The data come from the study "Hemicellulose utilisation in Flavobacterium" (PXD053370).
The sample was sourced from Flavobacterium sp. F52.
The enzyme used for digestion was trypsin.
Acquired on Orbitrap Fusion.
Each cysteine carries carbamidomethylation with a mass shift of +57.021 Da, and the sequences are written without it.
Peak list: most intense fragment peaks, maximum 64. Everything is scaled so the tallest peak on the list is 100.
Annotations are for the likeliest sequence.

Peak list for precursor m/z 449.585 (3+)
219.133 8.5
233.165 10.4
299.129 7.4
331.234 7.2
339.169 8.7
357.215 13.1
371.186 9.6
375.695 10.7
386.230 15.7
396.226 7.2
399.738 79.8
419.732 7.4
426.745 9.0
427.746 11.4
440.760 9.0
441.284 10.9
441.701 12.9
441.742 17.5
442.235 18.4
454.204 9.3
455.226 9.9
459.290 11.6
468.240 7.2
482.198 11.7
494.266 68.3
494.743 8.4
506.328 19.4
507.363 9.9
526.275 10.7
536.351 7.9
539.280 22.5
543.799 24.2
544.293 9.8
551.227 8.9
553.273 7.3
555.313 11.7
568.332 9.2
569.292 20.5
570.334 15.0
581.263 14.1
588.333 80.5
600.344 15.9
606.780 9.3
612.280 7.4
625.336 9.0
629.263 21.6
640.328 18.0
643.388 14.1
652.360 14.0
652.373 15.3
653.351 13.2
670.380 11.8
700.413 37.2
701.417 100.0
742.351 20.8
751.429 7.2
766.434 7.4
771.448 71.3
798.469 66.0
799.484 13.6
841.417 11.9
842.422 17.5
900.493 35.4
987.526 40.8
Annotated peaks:
506.328 y4
643.388 y5 +H
700.413 y6 +G
771.448 y7 +A
386.230 y7++
900.493 y8 +E
987.526 y9 +S
494.266 y9++
543.799 y10++ +V
600.344 y11++ +L
841.417 b8
494.743 b9++ +F
441.742 y8-H2O++
442.235 y8-NH3++
233.165 a2
Proposed peptide: FLVSEAGHFLVK
Est. probability: 0.99
PTMs: none | Formula: C65H99N15O16 | Calculated monoisotopic mass: 1345.7394 Da | Matched intensity: 33% | Backbone bonds with an ion: 9 of 11 | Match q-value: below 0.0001 | From protein: Diaminopimelate decarboxylase (lysA, A0ABY0LP54) | Location: 286-297